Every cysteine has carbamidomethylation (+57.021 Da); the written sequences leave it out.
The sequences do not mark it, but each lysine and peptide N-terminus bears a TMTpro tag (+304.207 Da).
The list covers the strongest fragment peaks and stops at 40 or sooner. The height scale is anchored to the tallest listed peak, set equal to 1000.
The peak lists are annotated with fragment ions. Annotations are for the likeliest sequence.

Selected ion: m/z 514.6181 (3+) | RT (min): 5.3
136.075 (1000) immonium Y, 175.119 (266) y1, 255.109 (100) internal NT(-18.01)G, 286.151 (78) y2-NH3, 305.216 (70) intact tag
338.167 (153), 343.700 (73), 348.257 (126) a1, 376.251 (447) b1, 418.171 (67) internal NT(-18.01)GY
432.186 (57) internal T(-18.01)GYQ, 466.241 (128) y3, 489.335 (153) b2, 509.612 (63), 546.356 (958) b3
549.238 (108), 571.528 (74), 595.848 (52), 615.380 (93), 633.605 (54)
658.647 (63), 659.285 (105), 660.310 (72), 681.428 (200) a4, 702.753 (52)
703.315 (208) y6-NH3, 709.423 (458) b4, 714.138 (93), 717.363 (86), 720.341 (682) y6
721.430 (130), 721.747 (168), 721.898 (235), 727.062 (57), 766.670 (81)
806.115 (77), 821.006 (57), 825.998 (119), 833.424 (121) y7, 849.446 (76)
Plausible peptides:
#1 AIGYLNT(-18.01)GYQR (confidence 0.85)
Chemical formula: C64[13C]7H109N17[15N]2O19 | Theoretical neutral mass: 1540.8323 Da | Precursor error: +0.1 ppm | Share of listed intensity explained: 71% | Backbone bonds with an ion: 7 of 10 | Protein match: Alpha-2-macroglobulin (A2M, P01023) | Residues: 1004-1014 | Taxon: Homo sapiens | Observed mass: 1540.832 Da | Stretches of unproven order: N6-G8, Y9-Q10

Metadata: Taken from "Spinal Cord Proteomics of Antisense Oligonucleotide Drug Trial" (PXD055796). Organism: Homo sapiens. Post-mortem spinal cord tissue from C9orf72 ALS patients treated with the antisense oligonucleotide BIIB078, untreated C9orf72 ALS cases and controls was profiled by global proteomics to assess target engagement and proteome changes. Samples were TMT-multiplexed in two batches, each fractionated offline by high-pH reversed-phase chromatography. Recorded for this sample: run type: fraction series; material: spinal cord tissue; extract: high-pH reversed-phase peptide fraction; fraction: 06. enzyme=trypsin. The peptide ions were fragmented by HCD; the mass spectrometer was Orbitrap Astral.